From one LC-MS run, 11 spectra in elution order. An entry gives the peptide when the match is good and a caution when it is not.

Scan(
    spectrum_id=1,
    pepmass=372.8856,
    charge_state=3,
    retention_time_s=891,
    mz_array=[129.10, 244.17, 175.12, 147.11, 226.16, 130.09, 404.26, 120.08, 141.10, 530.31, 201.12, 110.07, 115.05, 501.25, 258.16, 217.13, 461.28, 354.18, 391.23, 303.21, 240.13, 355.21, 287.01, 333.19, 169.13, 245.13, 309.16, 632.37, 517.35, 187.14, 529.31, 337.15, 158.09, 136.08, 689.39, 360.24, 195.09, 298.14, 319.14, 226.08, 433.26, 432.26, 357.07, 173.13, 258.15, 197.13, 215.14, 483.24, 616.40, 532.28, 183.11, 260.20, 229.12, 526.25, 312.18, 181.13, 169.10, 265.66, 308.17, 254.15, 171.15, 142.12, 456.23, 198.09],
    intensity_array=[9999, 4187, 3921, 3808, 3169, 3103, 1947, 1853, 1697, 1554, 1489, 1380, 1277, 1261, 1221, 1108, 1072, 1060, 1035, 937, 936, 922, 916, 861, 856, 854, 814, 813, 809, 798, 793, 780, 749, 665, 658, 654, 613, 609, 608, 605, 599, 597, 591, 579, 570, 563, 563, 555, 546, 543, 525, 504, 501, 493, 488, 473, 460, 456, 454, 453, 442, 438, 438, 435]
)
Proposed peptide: KADIDLTK[Carbamidomethyl]R
Confidence: 25%
Alternatives: K[Carbamidomethyl]ADIDLTKR - 15%; KADID[Carbamidomethyl]LTKR - 10%; KAD[Carbamidomethyl]IDLTKR - 5%; something else - 45%
The doubt is over which residue is modified.
Interpreted peaks under the best match:
| m/z | ion |
|---|---|
| 158.09 | y1-NH3 |
| 175.12 | y1 |
| 183.11 | b2-NH3 |
| 298.14 | b3-NH3 |
| 360.24 | y2 |
| 461.28 | y3 |
| 526.25 | b5-NH3 |
| 689.39 | y5 |

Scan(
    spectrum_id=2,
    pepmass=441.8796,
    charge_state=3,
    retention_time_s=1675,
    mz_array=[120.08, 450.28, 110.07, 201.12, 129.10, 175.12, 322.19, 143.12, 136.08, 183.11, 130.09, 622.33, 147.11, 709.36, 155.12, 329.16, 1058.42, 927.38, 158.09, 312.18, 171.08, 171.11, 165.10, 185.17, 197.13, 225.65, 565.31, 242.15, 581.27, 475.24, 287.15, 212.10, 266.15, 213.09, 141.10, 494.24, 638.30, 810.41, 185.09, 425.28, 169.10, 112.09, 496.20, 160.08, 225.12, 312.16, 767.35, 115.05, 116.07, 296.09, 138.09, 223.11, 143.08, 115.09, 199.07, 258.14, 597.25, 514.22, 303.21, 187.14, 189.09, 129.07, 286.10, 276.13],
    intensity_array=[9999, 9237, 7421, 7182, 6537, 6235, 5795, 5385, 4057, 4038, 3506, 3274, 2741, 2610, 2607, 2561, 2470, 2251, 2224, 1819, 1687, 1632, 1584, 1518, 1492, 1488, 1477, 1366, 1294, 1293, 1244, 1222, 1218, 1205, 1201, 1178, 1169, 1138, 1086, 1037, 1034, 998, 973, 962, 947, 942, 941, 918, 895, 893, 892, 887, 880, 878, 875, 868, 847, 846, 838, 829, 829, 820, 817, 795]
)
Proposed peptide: DIT[Dehydrated]SDTSGDFRK
Confidence: 30%
Alternatives: DITS[Dehydrated]DTSGDFRK - 25%; DITSD[Dehydrated]TSGDFRK - 20%; D[Dehydrated]ITSDTSGDFRK - 15%
The doubt is over which residue is modified.
Protein match: Annexin A1 (Anxa1, P10107)
Interpreted peaks under the best match:
| m/z | ion |
|---|---|
| 112.09 | immonium R-NH3 |
| 120.08 | immonium F |
| 129.10 | y1-H2O |
| 130.09 | y1-NH3 |
| 147.11 | y1 |
| 201.12 | a2 |
| 225.65 | y3++ |
| 286.10 | internal T[Dehydrated]SD |
| 303.21 | y2 |
| 312.16 | b3 |
| 450.28 | y3 |
| 496.20 | b5-H2O |
| 514.22 | b5 |
| 565.31 | y4 |
| 597.25 | b6-H2O |
| 622.33 | y5 |
| 709.36 | y6 |
| 810.41 | y7 |

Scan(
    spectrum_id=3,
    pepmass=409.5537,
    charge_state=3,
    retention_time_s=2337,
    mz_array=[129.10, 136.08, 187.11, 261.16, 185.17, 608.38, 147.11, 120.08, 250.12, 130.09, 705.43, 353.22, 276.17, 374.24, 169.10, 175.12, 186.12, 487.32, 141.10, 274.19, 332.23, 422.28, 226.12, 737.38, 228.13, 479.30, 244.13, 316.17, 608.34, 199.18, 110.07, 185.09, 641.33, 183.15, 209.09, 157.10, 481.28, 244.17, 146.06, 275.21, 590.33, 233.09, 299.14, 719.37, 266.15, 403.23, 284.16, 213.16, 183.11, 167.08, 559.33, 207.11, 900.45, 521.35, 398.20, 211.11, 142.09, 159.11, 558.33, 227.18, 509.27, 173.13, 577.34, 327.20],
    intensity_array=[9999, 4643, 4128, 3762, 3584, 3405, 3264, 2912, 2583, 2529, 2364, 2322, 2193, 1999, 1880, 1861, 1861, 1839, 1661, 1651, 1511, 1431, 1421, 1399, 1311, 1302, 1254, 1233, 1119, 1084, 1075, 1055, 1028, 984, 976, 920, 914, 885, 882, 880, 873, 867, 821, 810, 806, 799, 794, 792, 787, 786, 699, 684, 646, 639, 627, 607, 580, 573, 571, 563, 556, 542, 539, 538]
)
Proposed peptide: VINYEEFK[Carbamidomethyl]K
Confidence: 70%
Alternatives: something else - 30%
Interpreted peaks:
| m/z | ion |
|---|---|
| 120.08 | immonium F |
| 129.10 | y1-H2O |
| 130.09 | y1-NH3 |
| 136.08 | immonium Y |
| 147.11 | y1 |
| 185.17 | a2 |
| 213.16 | b2 |
| 327.20 | b3 |
| 332.23 | y2 |
| 479.30 | y3 |
| 590.33 | y4-H2O |
| 608.34 | y4 |
| 719.37 | y5-H2O |
| 737.38 | y5 |
| 900.45 | y6 |

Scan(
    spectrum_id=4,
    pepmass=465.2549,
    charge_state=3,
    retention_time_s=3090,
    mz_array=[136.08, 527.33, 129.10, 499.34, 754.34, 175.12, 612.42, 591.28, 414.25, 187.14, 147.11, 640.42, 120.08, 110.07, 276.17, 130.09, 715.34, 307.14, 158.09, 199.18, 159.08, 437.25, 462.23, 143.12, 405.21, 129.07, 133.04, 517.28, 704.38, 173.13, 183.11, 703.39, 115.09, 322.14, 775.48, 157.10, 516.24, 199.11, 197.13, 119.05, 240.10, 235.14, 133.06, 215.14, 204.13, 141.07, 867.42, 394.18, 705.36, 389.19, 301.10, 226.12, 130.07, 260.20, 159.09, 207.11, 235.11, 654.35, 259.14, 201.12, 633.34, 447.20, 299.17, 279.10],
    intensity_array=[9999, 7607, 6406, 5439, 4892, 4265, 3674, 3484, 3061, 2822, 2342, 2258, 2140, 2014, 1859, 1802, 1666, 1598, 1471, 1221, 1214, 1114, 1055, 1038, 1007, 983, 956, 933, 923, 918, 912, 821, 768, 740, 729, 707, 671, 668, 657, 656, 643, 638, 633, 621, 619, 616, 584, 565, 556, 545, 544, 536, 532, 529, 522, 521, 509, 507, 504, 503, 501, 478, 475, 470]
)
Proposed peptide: RISGLIYE[Carbamidomethyl]ETR
Confidence: 40%
Alternatives: RISGLIYEE[Carbamidomethyl]TR - 35%; something else - 25%
The doubt is over which residue is modified.
Interpreted peaks under the best match:
| m/z | ion |
|---|---|
| 136.08 | immonium Y |
| 158.09 | y1-NH3 |
| 173.13 | internal IS-CO |
| 175.12 | y1 |
| 183.11 | internal IS-H2O |
| 201.12 | internal IS |
| 259.14 | y2-NH3 |
| 276.17 | y2 |
| 405.21 | y3 |
| 414.25 | b4 |
| 499.34 | a5 |
| 527.33 | b5 |
| 591.28 | y4 |
| 612.42 | a6 |
| 640.42 | b6 |
| 754.34 | y5 |
| 867.42 | y6 |

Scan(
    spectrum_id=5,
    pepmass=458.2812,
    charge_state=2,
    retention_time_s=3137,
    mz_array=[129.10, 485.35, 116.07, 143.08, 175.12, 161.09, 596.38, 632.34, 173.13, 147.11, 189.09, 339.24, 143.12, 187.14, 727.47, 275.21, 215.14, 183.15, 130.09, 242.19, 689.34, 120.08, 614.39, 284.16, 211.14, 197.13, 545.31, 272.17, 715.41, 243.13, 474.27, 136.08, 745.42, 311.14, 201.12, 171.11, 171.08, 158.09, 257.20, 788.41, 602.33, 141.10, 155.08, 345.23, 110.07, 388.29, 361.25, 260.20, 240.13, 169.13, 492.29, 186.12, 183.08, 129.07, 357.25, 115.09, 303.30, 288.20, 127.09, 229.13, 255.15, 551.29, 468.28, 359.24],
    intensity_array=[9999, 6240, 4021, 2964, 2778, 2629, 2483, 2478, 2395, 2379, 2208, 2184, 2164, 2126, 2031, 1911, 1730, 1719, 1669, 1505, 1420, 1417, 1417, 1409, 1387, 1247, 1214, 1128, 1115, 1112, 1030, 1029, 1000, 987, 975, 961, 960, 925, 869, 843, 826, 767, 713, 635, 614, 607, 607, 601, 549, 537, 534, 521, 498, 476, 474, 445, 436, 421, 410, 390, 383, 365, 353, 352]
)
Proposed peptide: STIEPLKK
Confidence: 99%
Alternatives: n/a
Modified residues: none
Molecular formula: C41H74N10O13
Theoretical neutral mass: 914.5437 Da
Mass error: +4.5 ppm
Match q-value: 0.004
Protein match: Acidic leucine-rich nuclear phosphoprotein 32 family member A (Anp32a, O35381)
Peptide ends: one end was not made by the enzyme
Interpreted peaks:
| m/z | ion |
|---|---|
| 129.10 | y1-H2O |
| 130.09 | y1-NH3 |
| 147.11 | y1 |
| 161.09 | a2 |
| 171.08 | b2-H2O |
| 189.09 | b2 |
| 257.20 | y2-H2O |
| 275.21 | y2 |
| 284.16 | b3-H2O |
| 339.24 | internal PLK |
| 388.29 | y3 |
| 468.28 | internal EPLK |
| 485.35 | y4 |
| 596.38 | y5-H2O |
| 614.39 | y5 |
| 727.47 | y6 |

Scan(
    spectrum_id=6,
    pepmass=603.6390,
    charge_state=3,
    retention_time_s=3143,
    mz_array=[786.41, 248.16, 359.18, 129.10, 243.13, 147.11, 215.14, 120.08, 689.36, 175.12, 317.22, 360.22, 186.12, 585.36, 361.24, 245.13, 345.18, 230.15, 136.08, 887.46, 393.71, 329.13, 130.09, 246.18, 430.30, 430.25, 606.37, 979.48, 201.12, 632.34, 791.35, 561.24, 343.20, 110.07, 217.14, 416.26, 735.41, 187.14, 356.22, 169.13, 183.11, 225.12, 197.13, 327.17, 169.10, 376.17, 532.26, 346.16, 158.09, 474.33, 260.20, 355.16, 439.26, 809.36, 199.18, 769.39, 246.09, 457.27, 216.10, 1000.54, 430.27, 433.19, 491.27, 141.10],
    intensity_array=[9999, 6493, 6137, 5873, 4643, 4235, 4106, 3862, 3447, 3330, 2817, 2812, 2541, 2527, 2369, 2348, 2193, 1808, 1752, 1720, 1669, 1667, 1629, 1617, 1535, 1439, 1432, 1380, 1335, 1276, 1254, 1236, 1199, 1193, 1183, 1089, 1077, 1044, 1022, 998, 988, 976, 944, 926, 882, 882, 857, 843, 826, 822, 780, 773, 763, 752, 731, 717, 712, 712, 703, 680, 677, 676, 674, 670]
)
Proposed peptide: C[Carbamidomethyl]K[Carbamidomethyl]SQFTITPGSEQIR
Confidence: 55%
Alternatives: [Carbamidomethyl]-C[Carbamidomethyl]KSQFTITPGSEQIR - 20%; something else - 25%
The doubt is over which residue is modified.
Interpreted peaks under the best match:
| m/z | ion |
|---|---|
| 120.08 | immonium F |
| 158.09 | y1-NH3 |
| 175.12 | y1 |
| 329.13 | b2-NH3 |
| 346.16 | b2 |
| 393.71 | y7++ |
| 416.26 | y3 |
| 433.19 | b3 |
| 561.24 | b4 |
| 632.34 | y5 |
| 689.36 | y6 |
| 769.39 | y7-NH3 |
| 786.41 | y7 |
| 791.35 | b6-H2O |
| 809.36 | b6 |
| 887.46 | y8 |
| 1000.54 | y9 |

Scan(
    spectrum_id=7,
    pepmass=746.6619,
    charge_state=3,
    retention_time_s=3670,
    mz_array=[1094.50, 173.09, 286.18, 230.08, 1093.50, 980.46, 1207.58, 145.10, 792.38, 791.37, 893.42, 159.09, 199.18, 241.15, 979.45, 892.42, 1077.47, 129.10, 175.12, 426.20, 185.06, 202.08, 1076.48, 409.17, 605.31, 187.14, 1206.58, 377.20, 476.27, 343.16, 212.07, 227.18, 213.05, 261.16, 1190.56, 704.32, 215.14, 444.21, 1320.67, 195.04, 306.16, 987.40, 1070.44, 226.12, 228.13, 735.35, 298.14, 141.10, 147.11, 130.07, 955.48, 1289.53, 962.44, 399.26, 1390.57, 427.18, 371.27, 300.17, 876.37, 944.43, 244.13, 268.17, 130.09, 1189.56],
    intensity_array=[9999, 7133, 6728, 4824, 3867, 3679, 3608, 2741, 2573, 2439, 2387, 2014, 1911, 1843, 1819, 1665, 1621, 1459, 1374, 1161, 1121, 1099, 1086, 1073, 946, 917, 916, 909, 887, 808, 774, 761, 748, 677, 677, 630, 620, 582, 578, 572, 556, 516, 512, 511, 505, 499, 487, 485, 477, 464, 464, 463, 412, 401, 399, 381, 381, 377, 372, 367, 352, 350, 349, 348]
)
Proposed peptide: DNLTLWTSDM[Carbamidomethyl]QGDGEEQNK
Confidence: 25%
Alternatives: DNLTLWTSD[Carbamidomethyl]MQGDGEEQNK - 10%; something else - 65%
The doubt is over which residue is modified.
Interpreted peaks under the best match:
| m/z | ion |
|---|---|
| 129.10 | y1-H2O |
| 130.09 | y1-NH3 |
| 147.11 | y1 |
| 159.09 | immonium W |
| 202.08 | a2 |
| 212.07 | b2-H2O |
| 213.05 | b2-NH3 |
| 230.08 | b2 |
| 244.13 | y2-NH3 |
| 261.16 | y2 |
| 343.16 | b3 |
| 426.20 | b4-H2O |
| 427.18 | b4-NH3 |
| 444.21 | b4 |
| 704.32 | y6 |
| 876.37 | y8 |
| 987.40 | y9-NH3 |

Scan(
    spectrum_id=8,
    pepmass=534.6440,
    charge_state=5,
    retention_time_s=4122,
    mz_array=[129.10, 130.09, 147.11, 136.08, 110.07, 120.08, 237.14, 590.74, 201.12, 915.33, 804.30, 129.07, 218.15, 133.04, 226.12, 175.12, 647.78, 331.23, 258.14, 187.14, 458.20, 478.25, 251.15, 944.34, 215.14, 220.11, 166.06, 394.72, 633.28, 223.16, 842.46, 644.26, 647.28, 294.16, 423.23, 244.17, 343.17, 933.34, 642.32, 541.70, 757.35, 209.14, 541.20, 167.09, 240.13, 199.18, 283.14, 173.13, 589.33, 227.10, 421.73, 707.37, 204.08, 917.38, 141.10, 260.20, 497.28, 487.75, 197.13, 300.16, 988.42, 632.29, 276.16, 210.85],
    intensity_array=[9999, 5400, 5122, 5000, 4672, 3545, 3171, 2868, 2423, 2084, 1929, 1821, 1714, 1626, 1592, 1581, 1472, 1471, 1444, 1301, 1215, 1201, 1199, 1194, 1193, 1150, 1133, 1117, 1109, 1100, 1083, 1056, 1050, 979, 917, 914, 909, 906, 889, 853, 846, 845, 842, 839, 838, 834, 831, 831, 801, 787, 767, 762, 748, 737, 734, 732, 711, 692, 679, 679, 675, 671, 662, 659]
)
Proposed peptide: VHK[Carbamidomethyl]EC[Carbamidomethyl]C[Carbamidomethyl]HGDLLEC[Carbamidomethyl]ADDRADLAK
Confidence: 20%
Alternatives: VHKEC[Carbamidomethyl]C[Carbamidomethyl]H[Carbamidomethyl]GDLLEC[Carbamidomethyl]ADDRADLAK - 10%; something else - 70%
The doubt is over which residue is modified.
Interpreted peaks under the best match:
| m/z | ion |
|---|---|
| 110.07 | immonium H |
| 129.10 | y1-H2O |
| 130.09 | y1-NH3 |
| 133.04 | immonium C(cam) |
| 147.11 | y1 |
| 201.12 | y2-NH3 |
| 209.14 | a2 |
| 218.15 | y2 |
| 237.14 | b2 |
| 300.16 | internal ADL |
| 331.23 | y3 |
| 343.17 | internal DRA |
| 394.72 | y7++ |
| 458.20 | internal ADDR |
| 487.75 | y9++ |
| 590.74 | b9++ |
| 632.29 | y11++ |
| 647.28 | b10++ |
| 647.78 | b10++ isotope |

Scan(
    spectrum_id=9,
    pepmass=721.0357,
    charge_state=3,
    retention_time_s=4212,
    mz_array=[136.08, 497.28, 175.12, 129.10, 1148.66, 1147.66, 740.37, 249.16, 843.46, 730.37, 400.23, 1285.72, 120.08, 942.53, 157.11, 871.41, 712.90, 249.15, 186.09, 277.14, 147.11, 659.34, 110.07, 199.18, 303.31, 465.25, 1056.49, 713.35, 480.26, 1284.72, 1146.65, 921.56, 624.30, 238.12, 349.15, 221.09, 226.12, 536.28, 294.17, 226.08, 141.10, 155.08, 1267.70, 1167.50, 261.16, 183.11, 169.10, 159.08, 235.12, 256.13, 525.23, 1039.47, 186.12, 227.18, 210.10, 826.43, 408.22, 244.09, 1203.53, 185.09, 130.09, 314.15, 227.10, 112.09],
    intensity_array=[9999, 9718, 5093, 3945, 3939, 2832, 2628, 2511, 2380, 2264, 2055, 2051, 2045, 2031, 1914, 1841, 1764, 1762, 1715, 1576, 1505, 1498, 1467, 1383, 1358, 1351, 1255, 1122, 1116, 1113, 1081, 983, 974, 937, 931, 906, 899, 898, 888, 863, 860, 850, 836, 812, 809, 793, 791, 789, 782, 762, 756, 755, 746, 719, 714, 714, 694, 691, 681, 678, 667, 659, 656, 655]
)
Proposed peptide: [Carbamidomethyl]-DATSKVALVYGQMNEPPGAR
Confidence: 30%
Alternatives: something else - 70%
Interpreted peaks:
| m/z | ion |
|---|---|
| 112.09 | immonium R-NH3 |
| 136.08 | immonium Y |
| 155.08 | internal PG |
| 157.11 | y1-H2O |
| 175.12 | y1 |
| 186.09 | internal GQ |
| 221.09 | internal YG |
| 226.08 | b2-H2O |
| 226.12 | internal PGA |
| 227.10 | internal EP |
| 244.09 | b2 |
| 249.15 | y5++ |
| 349.15 | internal YGQ |
| 400.23 | y4 |
| 480.26 | y5-NH3 |
| 497.28 | y5 |
| 659.34 | b6 |
| 713.35 | b7-NH3 |
| 730.37 | b7 |
| 740.37 | y7 |
| 826.43 | b8-NH3 |
| 843.46 | b8 |
| 871.41 | y8 |
| 942.53 | b9 |
| 1039.47 | y10-NH3 |
| 1056.49 | y10 |

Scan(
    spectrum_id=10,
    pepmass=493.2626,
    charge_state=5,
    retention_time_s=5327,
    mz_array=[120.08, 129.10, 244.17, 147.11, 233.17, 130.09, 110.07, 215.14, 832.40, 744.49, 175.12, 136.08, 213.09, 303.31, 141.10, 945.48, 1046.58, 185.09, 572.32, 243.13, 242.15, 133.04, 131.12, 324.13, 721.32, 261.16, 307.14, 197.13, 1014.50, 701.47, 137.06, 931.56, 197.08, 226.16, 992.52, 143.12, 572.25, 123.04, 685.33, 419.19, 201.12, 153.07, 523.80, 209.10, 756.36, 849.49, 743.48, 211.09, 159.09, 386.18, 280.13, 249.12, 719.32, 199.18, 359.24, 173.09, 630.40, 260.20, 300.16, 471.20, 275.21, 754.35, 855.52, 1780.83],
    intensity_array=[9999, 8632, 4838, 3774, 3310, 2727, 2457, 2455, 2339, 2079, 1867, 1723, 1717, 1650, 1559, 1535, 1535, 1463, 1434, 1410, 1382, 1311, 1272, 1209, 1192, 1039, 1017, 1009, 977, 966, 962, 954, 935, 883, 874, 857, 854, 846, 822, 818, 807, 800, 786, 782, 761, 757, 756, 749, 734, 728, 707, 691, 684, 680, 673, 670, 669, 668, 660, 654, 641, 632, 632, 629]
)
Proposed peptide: LFTFHADIC[Carbamidomethyl]TLPDTEK[Carbamidomethyl]QIKK
Confidence: 35%
Alternatives: something else - 65%
Interpreted peaks:
| m/z | ion |
|---|---|
| 110.07 | immonium H |
| 120.08 | immonium F |
| 129.10 | y1-H2O |
| 130.09 | y1-NH3 |
| 133.04 | immonium C(cam) |
| 147.11 | y1 |
| 233.17 | a2 |
| 261.16 | b2 |
| 275.21 | y2 |
| 300.16 | internal ADI |
| 324.13 | internal HAD |
| 386.18 | internal TFH |
| 471.20 | internal FHAD |
| 523.80 | y8++ |
| 572.32 | y9++ |
| 701.47 | y5 |
| 756.36 | internal PDTEK[Carbamidomethyl]Q |
| 832.40 | b7 |
| 931.56 | y7 |
| 945.48 | b8 |
| 1046.58 | y8 |

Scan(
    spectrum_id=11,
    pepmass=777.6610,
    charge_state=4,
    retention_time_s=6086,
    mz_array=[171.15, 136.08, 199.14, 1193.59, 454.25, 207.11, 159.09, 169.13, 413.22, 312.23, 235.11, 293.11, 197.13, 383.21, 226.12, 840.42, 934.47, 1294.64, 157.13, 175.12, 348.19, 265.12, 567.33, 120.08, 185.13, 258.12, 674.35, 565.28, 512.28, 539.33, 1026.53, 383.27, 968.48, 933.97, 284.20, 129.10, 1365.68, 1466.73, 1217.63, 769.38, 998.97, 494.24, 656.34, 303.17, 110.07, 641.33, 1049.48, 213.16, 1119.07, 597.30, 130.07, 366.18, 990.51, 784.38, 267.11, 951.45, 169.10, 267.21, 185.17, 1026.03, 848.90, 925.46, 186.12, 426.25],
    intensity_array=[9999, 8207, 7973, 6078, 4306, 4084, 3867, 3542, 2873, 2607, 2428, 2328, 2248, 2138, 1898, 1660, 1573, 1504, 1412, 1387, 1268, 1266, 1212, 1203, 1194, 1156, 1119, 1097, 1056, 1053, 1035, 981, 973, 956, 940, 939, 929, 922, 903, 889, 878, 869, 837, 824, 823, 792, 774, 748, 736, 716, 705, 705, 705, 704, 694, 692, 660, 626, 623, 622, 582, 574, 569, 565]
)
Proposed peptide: VVLAYEPVWAIGTGK[Carbamidomethyl]TATPQQAQEVHEK
Confidence: 70%
Alternatives: something else - 30%
Interpreted peaks:
| m/z | ion |
|---|---|
| 110.07 | immonium H |
| 129.10 | y1-H2O |
| 136.08 | immonium Y |
| 157.13 | internal LA-CO |
| 159.09 | immonium W |
| 169.13 | internal PV-CO |
| 171.15 | a2 |
| 185.13 | internal LA |
| 185.17 | internal VL-CO |
| 197.13 | internal PV |
| 199.14 | b2 |
| 207.11 | y3++ |
| 213.16 | internal VL |
| 226.12 | internal PQ |
| 235.11 | internal AY |
| 258.12 | internal WA |
| 265.12 | internal YE-CO |
| 267.11 | internal HE |
| 284.20 | internal VLA |
| 293.11 | internal YE |
| 312.23 | b3 |
| 348.19 | internal LAY |
| 366.18 | internal EVH |
| 383.21 | internal PVW |
| 383.27 | b4 |
| 413.22 | y3 |
| 454.25 | internal PVWA |
| 512.28 | y4 |
| 567.33 | internal PVWAI |
| 597.30 | y10++ |
| 641.33 | y5 |
| 769.38 | y6 |
| 840.42 | y7 |
| 925.46 | y17-NH3++ |
| 933.97 | y17++ |
| 934.47 | y17++ isotope |
| 951.45 | y8-NH3 |
| 968.48 | y8 |
| 990.51 | y18++ |
| 1026.03 | y19++ |
| 1026.53 | y19++ isotope |
| 1119.07 | y20++ |
| 1193.59 | y10 |
| 1294.64 | y11 |
| 1365.68 | y12 |
| 1466.73 | y13 |

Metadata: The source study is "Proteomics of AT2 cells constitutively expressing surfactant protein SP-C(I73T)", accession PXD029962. This one is from Mus musculus. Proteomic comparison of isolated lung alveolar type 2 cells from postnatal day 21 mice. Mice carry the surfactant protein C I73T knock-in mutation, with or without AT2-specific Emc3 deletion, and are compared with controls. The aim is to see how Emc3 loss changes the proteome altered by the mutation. Digestion protease: trypsin. Acquisition: HCD on Q Exactive HF.